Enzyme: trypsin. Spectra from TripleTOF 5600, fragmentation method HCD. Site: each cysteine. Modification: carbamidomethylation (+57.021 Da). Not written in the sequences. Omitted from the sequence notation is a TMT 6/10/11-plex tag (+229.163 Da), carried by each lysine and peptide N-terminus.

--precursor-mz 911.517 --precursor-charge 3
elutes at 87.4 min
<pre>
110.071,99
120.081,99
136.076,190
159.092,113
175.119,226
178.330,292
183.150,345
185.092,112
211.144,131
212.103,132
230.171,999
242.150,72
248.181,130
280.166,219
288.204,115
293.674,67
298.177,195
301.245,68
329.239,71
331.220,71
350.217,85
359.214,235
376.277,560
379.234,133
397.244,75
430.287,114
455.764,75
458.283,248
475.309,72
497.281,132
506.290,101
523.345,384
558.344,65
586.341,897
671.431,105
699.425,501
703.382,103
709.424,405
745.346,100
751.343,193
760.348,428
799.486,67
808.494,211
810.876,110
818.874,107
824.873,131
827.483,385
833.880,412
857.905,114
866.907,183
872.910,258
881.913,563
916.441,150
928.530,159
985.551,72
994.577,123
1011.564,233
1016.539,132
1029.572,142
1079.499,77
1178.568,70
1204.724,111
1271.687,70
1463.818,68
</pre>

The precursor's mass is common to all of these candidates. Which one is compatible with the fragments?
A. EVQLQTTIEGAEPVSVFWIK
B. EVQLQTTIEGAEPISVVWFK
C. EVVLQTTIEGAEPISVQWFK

Select B (EVQLQTTIEGAEPISVVWFK).

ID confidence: secure
Assigned peaks: 120.081 immonium F, 159.092 immonium W, 183.150 int(PI-CO), 211.144 int(PI), 230.171 intact tag, 242.150 int(QL), 280.166 int(PIS-H2O), 298.177 int(PIS), 331.220 a1+, 359.214 b1+, 376.277 y1+, 397.244 int(PISV), 430.287 a2+, 458.283 b2+, 523.345 y2+, 558.344 a3+, 586.341 b3+, 671.431 a4+, 699.425 b4+, 709.424 y3+, 799.486 a5+, 808.494 y4+, 827.483 b5+, 928.530 b6+, 1011.564 b7-H2O+, 1029.572 b7+, 1204.724 y8+